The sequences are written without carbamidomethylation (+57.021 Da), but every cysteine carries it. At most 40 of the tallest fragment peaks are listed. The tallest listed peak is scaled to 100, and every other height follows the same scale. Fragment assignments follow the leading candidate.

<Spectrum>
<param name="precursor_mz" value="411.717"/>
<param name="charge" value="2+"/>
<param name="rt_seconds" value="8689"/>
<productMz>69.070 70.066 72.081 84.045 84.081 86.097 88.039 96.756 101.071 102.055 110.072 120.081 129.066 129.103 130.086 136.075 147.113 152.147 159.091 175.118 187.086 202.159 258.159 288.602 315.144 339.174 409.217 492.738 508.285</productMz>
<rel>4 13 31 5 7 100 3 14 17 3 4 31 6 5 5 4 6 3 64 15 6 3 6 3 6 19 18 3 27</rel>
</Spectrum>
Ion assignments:
| m/z | ion |
|---|---|
| 175.118 | y1 +R |
| 409.217 | y3 +FS |
| 508.285 | y4 +V |
| 129.066 | b2 +GA |
| 315.144 | b3 +W |
| 339.174 | y5-NH3²⁺ |
| 101.071 | a2 |
| 72.081 | imm(V) |
| 120.081 | imm(F) |
| 159.091 | imm(W) |
Assignment: GAWVFSR
Match confidence: 90%
Mods: none
Bond coverage: 4 of 6
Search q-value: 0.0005
From protein: Flavin-containing monooxygenase (TRIADDRAFT_50681, B3S5B7)
Observed mass: 821.419 Da

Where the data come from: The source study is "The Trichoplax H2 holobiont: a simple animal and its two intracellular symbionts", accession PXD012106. Organism: Trichoplax sp. H2. Recorded for this sample: material: whole animals. Digestion protease: trypsin. Mass spectrometer Q Exactive, fragmentation HCD.